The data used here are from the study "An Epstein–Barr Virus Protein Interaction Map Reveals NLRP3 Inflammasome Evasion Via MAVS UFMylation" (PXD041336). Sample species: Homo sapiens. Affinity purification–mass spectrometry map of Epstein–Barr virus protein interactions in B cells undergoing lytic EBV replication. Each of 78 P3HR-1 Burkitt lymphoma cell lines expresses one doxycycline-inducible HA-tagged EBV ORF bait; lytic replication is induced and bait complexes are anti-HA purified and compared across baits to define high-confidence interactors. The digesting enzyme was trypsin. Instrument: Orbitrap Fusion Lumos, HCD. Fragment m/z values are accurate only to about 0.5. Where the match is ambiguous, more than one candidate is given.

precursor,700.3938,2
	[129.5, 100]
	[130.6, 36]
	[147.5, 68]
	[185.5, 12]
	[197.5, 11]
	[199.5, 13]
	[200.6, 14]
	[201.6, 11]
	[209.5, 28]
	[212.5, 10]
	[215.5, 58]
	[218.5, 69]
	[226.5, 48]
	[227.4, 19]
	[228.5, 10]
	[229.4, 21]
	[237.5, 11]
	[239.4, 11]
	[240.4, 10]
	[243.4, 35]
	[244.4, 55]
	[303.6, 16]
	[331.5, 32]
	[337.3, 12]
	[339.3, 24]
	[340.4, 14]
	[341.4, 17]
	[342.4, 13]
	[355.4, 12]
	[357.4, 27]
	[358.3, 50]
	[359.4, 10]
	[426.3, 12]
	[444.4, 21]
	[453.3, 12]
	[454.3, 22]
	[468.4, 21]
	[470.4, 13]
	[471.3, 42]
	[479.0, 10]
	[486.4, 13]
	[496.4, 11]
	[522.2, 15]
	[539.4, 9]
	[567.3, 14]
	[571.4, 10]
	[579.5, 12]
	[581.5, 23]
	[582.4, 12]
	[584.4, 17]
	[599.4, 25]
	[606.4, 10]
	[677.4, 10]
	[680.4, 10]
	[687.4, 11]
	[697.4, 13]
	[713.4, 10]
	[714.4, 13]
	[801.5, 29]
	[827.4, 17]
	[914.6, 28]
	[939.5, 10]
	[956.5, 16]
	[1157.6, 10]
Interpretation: LEDKLNNELLAK (firm, 99%)
Modifications: none
Calculated mass: 1398.7718 Da
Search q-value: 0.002
Protein match: Alpha-1-antiproteinase (SERPINA1, P34955)
Position in protein: 285-296
Observed mass: 1398.773 Da
Order not shown by the fragments: L1-E2
Assigned peaks:
y2	218.5
y1	147.5
a2	215.5
b3	358.3
b2	243.4
y3	331.5
y7	801.5
y8	914.6
b5	599.4
b5-H2O	581.5
y4	444.4
b4-H2O	468.4
b7	827.4
b8	956.5
y9^2+	522.2
b4	486.4
y10^2+	579.5
y6	687.4
y10	1157.6
b3 isotope	359.4
b6	713.4
a5	571.4